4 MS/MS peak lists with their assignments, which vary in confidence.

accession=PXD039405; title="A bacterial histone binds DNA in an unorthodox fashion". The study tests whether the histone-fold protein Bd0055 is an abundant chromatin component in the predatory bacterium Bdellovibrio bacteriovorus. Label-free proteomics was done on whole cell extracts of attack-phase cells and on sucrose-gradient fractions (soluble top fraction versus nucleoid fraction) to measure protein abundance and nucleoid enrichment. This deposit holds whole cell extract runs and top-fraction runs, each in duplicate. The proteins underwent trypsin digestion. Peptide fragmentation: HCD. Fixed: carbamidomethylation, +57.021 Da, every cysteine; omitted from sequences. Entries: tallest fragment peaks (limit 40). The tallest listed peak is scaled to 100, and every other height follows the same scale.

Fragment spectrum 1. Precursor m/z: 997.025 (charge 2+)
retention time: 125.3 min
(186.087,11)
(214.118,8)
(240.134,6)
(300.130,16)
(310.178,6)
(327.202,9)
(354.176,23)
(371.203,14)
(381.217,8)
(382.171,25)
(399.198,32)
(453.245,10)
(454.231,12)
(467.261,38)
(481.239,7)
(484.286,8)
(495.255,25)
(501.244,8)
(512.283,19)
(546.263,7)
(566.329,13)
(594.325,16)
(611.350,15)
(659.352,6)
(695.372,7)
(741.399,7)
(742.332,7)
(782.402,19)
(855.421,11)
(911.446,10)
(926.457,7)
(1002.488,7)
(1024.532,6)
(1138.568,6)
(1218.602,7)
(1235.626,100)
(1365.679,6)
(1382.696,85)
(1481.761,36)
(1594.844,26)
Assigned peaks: 310.18 y(2), 381.22 y(3), 695.37 y(6), 782.40 y(7), 911.45 y(8), 1024.53 y(9), 1138.57 y(10), 1235.63 y(11), 1382.70 y(12), 1481.76 y(13), 1594.84 y(14), 186.09 b(3), 300.13 b(4), 399.20 b(5), 512.28 b(6), 611.35 b(7), 1218.60 y(11)-17, 1365.68 y(12)-17, 382.17 b(5)-17, 495.26 b(6)-17, 594.33 b(7)-17, 371.20 a(5), 484.29 a(6), 214.12 int. NV, 327.20 int. NVL, 454.23 int. PNLE
ID: GGANVLVFPNLESSNIAYK
Certainty: 0.99
PTMs: none | Chemical formula: C90H141N23O28 | Neutral mass: 1992.035 Da | Residues the ladder does not order: G1-A3, S14-I16, Y18-K19

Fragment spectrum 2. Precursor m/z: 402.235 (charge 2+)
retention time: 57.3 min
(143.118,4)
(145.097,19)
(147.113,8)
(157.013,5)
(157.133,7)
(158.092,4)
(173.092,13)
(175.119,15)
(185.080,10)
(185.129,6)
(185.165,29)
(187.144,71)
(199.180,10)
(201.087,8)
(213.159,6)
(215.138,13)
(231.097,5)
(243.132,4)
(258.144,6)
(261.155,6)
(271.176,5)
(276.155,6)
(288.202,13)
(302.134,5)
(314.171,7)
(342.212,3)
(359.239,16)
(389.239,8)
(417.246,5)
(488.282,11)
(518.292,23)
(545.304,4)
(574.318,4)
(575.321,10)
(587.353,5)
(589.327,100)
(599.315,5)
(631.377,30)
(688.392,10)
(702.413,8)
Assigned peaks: 175.12 y(1), 288.20 y(2), 359.24 y(3), 488.28 y(4), 589.33 y(5), 702.41 y(6), 215.14 b(2), 158.09 y(1)-17, 271.18 y(2)-17, 342.21 y(3)-17, 187.14 a(2), 157.13 int. AL-28, 173.09 int. EA-28, 185.13 int. AL, 201.09 int. EA, 231.10 int. TE, 302.13 int. TEA, 314.17 int. EAL
ID: TLTEALR
Certainty: 0.80
Other possibilities: TALTEIR [0.15]
Neutral mass: 802.455 Da

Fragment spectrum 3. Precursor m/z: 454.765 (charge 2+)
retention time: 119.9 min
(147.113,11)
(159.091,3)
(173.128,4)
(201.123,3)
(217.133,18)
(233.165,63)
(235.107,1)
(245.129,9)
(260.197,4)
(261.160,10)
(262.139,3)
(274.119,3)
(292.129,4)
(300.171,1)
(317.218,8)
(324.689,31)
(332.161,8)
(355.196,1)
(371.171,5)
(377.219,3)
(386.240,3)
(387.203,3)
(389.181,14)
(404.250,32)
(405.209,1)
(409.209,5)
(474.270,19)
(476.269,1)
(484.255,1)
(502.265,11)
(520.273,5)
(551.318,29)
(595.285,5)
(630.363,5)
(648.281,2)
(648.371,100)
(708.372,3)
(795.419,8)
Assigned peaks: 147.11 y(1), 260.20 y(2), 317.22 y(3), 404.25 y(4), 551.32 y(5), 648.37 y(6), 324.69 y(6)(2+), 261.16 b(2), 386.24 y(4)-18, 630.36 y(6)-18, 233.17 a(2), 217.13 int. FP-28, 235.11 int. FS, 245.13 int. FP, 274.12 int. FSG-18, 292.13 int. FSG, 332.16 int. PFS, 389.18 int. PFSG, 502.27 int. PFSGL
ID: LFPFSGLK
Certainty: 0.99
PTMs: none | Chemical formula: C46H69N9O10 | Neutral mass: 907.515 Da | Residues the ladder does not order: L1-F2

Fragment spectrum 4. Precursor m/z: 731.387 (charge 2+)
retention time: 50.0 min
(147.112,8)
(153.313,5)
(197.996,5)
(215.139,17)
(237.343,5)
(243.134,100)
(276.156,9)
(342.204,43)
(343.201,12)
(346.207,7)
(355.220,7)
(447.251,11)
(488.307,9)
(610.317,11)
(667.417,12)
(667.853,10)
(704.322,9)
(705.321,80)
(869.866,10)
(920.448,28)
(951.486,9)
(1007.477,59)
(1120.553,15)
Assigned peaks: 147.11 y(1), 276.16 y(2), 705.32 y(6), 920.45 y(8), 1007.48 y(9), 1120.55 y(10), 610.32 y(11)(2+), 243.13 b(2), 342.20 b(3), 215.14 a(2)
ID: IEVISSKPCATEK
Certainty: 0.99
PTMs: only the fixed ones | Chemical formula: C62H108N16O22S | Neutral mass: 1460.759 Da | Residues the ladder does not order: I1-E2, S6-K7, P8-T11